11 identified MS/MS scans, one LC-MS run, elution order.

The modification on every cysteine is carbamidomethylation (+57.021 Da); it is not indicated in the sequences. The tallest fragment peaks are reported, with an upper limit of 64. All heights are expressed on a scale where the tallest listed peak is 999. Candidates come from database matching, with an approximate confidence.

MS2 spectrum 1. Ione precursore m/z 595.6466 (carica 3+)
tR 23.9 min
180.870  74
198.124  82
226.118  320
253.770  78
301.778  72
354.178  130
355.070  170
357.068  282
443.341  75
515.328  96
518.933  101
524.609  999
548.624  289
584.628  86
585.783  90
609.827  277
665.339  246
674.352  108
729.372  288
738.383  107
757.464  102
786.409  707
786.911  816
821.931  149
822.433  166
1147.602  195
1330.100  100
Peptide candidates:
- AAAPQQASSTDNKNIIR (prob. 0.90)
Modified residues: none; Chemical formula: C73H125N25O27; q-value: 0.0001
Assigned peaks:
y(4) 515.328
y(6) 757.464
y(10) 1147.602
y(11)²⁺ 609.827
y(14)²⁺ 786.409
y(14)³⁺ 524.609
y(15)²⁺ 821.931
y(12)-NH3²⁺ 665.339
y(13)-NH3²⁺ 729.372
int PQQ 354.178
y(14)²⁺+i 786.911
y(15)²⁺+i 822.433

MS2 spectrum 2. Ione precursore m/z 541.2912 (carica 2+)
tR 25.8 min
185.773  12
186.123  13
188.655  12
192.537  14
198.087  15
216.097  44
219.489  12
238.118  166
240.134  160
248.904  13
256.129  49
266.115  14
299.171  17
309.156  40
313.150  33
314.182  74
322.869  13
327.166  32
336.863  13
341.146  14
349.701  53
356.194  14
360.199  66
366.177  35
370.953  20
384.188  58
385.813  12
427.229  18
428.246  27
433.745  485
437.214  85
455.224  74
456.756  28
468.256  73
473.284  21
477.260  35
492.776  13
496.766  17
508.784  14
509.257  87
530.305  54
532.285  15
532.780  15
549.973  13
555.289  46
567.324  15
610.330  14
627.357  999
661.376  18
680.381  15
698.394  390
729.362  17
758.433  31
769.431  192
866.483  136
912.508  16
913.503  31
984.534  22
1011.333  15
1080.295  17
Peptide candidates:
- AGSPAAPGLGQR (prob. 0.99)
Modified residues: none; Chemical formula: C45H76N16O15; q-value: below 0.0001
Assigned peaks:
y(3) 360.199
y(4) 473.284
y(5) 530.305
y(6) 627.357
y(6)²⁺ 314.182
y(7) 698.394
y(7)²⁺ 349.701
y(8) 769.431
y(9) 866.483
y(9)²⁺ 433.745
y(10)²⁺ 477.260
b(3) 216.097
b(4) 313.150
b(5) 384.188
b(6) 455.224
y(6)-NH3 610.330
y(10)-H2O²⁺ 468.256
y(11)-H2O²⁺ 496.766
b(3)-H2O 198.087
b(5)-H2O 366.177
b(6)-H2O 437.214
a(5) 356.194
a(6) 427.229
precursor-H2O²⁺ 532.285
precursor-NH3²⁺ 532.780
int SPA-H2O 238.118
int PAA 240.134
int SPA 256.129
int LGQ 299.171
int SPAA 327.166

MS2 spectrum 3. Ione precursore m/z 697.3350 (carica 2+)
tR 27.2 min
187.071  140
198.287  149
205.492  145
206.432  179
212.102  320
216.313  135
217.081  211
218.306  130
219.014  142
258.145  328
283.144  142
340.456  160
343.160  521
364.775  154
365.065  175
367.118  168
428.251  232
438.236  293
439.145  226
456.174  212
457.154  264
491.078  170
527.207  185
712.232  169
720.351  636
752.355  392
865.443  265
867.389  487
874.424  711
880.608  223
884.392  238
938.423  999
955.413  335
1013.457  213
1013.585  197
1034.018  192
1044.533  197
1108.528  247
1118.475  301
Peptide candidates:
- ADVGIAM[Oxidation]GSGSDVAK (prob. 0.90)
Modified residues: oxidation on M7; Chemical formula: C56H96N16O23S; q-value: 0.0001
Assigned peaks:
y(8) 720.351
y(9) 867.389
y(10) 938.423
y(12) 1108.528
b(2) 187.071
b(4) 343.160
y(10)-CH4SO 874.424
y(12)-CH4SO 1044.533
b(5)-H2O 438.236
b(12)-CH4SO 1013.457
a(3) 258.145

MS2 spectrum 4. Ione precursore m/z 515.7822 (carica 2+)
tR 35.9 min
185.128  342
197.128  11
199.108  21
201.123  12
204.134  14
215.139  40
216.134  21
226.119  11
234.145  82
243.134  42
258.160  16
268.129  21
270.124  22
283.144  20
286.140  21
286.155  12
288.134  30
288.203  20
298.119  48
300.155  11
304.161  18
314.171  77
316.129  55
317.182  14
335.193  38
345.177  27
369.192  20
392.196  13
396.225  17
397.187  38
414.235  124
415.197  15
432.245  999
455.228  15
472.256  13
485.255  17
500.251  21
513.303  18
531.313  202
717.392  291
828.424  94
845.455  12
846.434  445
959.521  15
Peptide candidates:
- ALEWVPTSK (prob. 0.99)
Modified residues: none; Chemical formula: C48H75N11O14; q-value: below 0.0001
Assigned peaks:
y(2) 234.145
y(3) 335.193
y(4) 432.245
y(5) 531.313
y(6) 717.392
y(7) 846.434
y(8) 959.521
b(2) 185.128
b(3) 314.171
b(4) 500.251
y(2)-H2O 216.134
y(3)-H2O 317.182
y(4)-H2O 414.235
y(5)-H2O 513.303
y(7)-H2O 828.424
a(4) 472.256
int VP 197.128
int PT 199.108
int LE-CO 215.139
int LE 243.134
int WV-CO 258.160
int PTS-H2O 268.129
int PTS 286.140
int WV 286.155
int EW-CO 288.134
int EW-H2O 298.119
int EW 316.129
int EWV-H2O 397.187
int EWV 415.197

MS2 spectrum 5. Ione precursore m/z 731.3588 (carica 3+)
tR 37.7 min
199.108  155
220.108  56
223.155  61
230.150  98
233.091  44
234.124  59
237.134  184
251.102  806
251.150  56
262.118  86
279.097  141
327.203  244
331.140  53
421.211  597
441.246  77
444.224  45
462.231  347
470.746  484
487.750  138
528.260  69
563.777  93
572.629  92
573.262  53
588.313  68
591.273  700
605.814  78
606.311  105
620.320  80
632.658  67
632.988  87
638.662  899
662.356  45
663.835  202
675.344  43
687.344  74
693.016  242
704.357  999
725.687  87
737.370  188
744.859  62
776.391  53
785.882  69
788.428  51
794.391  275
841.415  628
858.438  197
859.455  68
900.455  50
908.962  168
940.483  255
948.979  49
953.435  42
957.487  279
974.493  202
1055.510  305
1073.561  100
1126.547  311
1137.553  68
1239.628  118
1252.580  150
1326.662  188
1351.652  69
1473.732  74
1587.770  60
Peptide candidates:
- DYPTKNFSLADVHIEGTER (prob. 0.99)
Modified residues: none; Chemical formula: C96H146N26O33; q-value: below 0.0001
Assigned peaks:
y(4) 462.231
y(5) 591.273
y(6) 704.357
y(7) 841.415
y(7)²⁺ 421.211
y(8) 940.483
y(8)²⁺ 470.746
y(9) 1055.510
y(9)²⁺ 528.260
y(10) 1126.547
y(10)²⁺ 563.777
y(11) 1239.628
y(11)²⁺ 620.320
y(12) 1326.662
y(12)²⁺ 663.835
y(13) 1473.732
y(13)²⁺ 737.370
y(14) 1587.770
y(14)²⁺ 794.391
y(15)²⁺ 858.438
y(16)²⁺ 908.962
y(16)³⁺ 606.311
y(17)²⁺ 957.487
y(17)³⁺ 638.662
y(18)³⁺ 693.016
b(2) 279.097
b(8) 953.435
b(10) 1137.553
b(11) 1252.580
b(12) 1351.652
b(13)²⁺ 744.859
y(4)-H2O 444.224
y(5)-H2O 573.262
y(14)-NH3²⁺ 785.882
y(16)-NH3²⁺ 900.455
y(17)-NH3²⁺ 948.979
a(2) 251.102
precursor-NH3³⁺ 725.687
int PT 199.108
int HI-CO 223.155
int TK 230.150
int NF-CO 234.124
int VH 237.134
int HI 251.150
int NF 262.118
int PTK 327.203
int PTKN 441.246
int PTKNF 588.313
int PTKNFS 675.344

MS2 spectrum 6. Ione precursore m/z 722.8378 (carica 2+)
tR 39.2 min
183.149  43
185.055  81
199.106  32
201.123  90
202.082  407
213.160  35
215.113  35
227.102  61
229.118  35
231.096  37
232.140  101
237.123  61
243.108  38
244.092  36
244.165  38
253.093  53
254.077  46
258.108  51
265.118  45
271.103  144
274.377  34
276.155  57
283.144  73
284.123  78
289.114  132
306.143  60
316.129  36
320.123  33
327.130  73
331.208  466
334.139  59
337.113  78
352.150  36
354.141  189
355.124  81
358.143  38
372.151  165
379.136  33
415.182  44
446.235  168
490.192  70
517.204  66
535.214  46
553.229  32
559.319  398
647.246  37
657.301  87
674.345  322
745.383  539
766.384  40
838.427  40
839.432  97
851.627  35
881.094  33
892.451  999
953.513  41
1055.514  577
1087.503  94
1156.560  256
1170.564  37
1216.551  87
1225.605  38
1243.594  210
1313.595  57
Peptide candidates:
- SNSTYFADLDVGR (prob. 0.99)
Modified residues: none; Chemical formula: C62H93N17O23; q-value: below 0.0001
Assigned peaks:
y(2) 232.140
y(3) 331.208
y(4) 446.235
y(5) 559.319
y(6) 674.345
y(7) 745.383
y(8) 892.451
y(9) 1055.514
y(10) 1156.560
y(11) 1243.594
b(2) 202.082
b(3) 289.114
b(5) 553.229
y(2)-NH3 215.113
b(2)-NH3 185.055
b(3)-H2O 271.103
b(4)-H2O 372.151
b(5)-H2O 535.214
int DL-CO 201.123
int DL 229.118
int TY-CO 237.123
int TY 265.118
int FAD 334.139
int STY 352.150
int ADLD 415.182

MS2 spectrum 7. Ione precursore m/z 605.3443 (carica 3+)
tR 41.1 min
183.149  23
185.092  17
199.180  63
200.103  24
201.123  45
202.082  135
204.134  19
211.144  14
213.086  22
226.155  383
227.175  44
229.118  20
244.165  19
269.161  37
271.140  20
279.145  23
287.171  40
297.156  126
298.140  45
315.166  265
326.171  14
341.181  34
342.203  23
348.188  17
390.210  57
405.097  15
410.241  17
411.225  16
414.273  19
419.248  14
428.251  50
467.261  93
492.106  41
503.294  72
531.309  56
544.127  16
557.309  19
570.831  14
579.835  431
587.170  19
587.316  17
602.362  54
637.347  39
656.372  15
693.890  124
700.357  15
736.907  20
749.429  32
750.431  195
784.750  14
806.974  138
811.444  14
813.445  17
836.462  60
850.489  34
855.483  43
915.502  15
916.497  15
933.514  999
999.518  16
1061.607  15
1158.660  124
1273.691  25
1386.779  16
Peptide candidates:
- NSLILDPKPSFVLSQR (prob. 0.99)
Modified residues: none; Chemical formula: C82H136N22O24; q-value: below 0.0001
Assigned peaks:
y(3) 390.210
y(4) 503.294
y(5) 602.362
y(6) 749.429
y(7) 836.462
y(8) 933.514
y(8)²⁺ 467.261
y(9) 1061.607
y(9)²⁺ 531.309
y(10) 1158.660
y(10)²⁺ 579.835
y(11) 1273.691
y(11)²⁺ 637.347
y(12) 1386.779
y(12)²⁺ 693.890
y(13)²⁺ 750.431
y(14)²⁺ 806.974
y(15)²⁺ 850.489
b(2) 202.082
b(3) 315.166
b(4) 428.251
y(8)-H2O 915.502
y(10)-H2O²⁺ 570.831
b(3)-H2O 297.156
b(3)-NH3 298.140
b(4)-H2O 410.241
b(4)-NH3 411.225
b(15)-H2O²⁺ 811.444
a(3) 287.171
int PS 185.092
int LI-CO 199.180
int SL 201.123
int DP 213.086
int PK 226.155
int LI 227.175
int LD 229.118
int LDP 326.171
int DPK 341.181
int ILD 342.203
int PKPSF 557.309
int PKPSFV 656.372
y(8)-H2O+i 916.497

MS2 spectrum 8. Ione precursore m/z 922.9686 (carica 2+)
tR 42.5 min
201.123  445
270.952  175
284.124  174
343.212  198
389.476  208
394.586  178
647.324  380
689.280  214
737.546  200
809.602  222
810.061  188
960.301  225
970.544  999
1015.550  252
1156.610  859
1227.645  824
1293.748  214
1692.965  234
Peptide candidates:
- SLATNMAGEPLIEEEIK (prob. 0.90)
Modified residues: none; Chemical formula: C79H133N19O29S; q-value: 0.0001
Assigned peaks:
y(5) 647.324
y(8) 970.544
y(10) 1156.610
y(11) 1227.645
b(2) 201.123
int GEP 284.124

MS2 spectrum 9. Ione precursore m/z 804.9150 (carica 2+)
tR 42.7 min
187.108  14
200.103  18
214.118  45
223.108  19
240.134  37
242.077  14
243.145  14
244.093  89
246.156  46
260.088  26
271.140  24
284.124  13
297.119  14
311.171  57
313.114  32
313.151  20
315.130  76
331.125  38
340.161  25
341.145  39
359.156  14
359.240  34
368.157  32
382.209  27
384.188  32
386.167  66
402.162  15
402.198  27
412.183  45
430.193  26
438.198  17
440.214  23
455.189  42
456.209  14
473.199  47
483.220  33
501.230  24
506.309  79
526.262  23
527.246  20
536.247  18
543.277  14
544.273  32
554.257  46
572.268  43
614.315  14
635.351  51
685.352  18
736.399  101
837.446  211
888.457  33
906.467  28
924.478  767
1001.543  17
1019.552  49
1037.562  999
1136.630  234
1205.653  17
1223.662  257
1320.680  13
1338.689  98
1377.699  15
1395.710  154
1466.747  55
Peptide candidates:
- AAAGDSVLSTTEFLAR (prob. 0.99)
Modified residues: none; Chemical formula: C69H113N19O25; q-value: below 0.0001
Assigned peaks:
y(2) 246.156
y(3) 359.240
y(4) 506.309
y(5) 635.351
y(6) 736.399
y(7) 837.446
y(8) 924.478
y(9) 1037.562
y(10) 1136.630
y(11) 1223.662
y(12) 1338.689
y(13) 1395.710
y(14) 1466.747
b(3) 214.118
b(4) 271.140
b(5) 386.167
b(6) 473.199
b(7) 572.268
b(8) 685.352
y(8)-H2O 906.467
y(9)-H2O 1019.552
y(11)-H2O 1205.653
y(12)-H2O 1320.680
y(13)-H2O 1377.699
b(5)-H2O 368.157
b(6)-H2O 455.189
b(7)-H2O 554.257
a(4) 243.145
a(7) 544.273
int SV 187.108
int AAG 200.103
int GDS-H2O 242.077
int AGD 244.093
int GDS 260.088
int AAGD 315.130
int AGDS 331.125
int GDSV 359.156

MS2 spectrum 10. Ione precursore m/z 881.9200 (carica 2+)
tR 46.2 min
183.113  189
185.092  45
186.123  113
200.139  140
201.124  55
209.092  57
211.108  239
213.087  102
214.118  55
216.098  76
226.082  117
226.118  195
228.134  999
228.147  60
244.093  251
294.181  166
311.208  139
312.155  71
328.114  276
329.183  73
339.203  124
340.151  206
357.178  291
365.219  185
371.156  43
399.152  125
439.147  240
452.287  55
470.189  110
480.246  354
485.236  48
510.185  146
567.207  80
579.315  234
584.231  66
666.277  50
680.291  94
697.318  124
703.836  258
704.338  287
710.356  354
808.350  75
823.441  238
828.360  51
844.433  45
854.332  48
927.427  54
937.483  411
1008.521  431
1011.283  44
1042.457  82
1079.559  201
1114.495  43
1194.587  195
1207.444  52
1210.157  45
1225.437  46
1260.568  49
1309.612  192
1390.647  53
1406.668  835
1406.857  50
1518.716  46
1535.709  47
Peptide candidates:
- LNEPDDAANLMVDAFK (prob. 0.99)
Modified residues: none; Chemical formula: C76H119N19O27S; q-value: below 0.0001
Assigned peaks:
y(2) 294.181
y(3) 365.219
y(4) 480.246
y(5) 579.315
y(6) 710.356
y(7) 823.441
y(8) 937.483
y(9) 1008.521
y(10) 1079.559
y(11) 1194.587
y(12) 1309.612
y(13) 1406.668
y(13)²⁺ 703.836
y(14) 1535.709
b(2) 228.134
b(3) 357.178
b(2)-NH3 211.108
b(3)-NH3 340.151
b(6)-H2O 666.277
b(8)-H2O 808.350
a(2) 200.139
a(3) 329.183
int PD-CO 185.092
int PD 213.087
int NE-CO 216.098
int NE-H2O 226.082
int NE 244.093
int PDD 328.114
int PDDA 399.152
int PDDAA 470.189
int PDDAAN 584.231
y(13)²⁺+i 704.338

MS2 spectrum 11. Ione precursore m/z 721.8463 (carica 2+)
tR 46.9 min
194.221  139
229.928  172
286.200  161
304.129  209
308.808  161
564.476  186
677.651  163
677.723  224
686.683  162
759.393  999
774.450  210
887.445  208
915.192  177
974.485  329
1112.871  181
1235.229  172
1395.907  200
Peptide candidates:
- SSFFSQPPFGWR (prob. 0.90)
Modified residues: none; Chemical formula: C70H91N17O17; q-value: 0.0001
Assigned peaks:
y(6) 759.393
y(7) 887.445
y(8) 974.485
b(3)-H2O 304.129

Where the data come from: The sample is from Thermochaetoides thermophila. Conditions of this sample: material: purified mitochondrial complex I. Digestion: trypsin. Instrument: Orbitrap Fusion Lumos; fragmentation: HCD.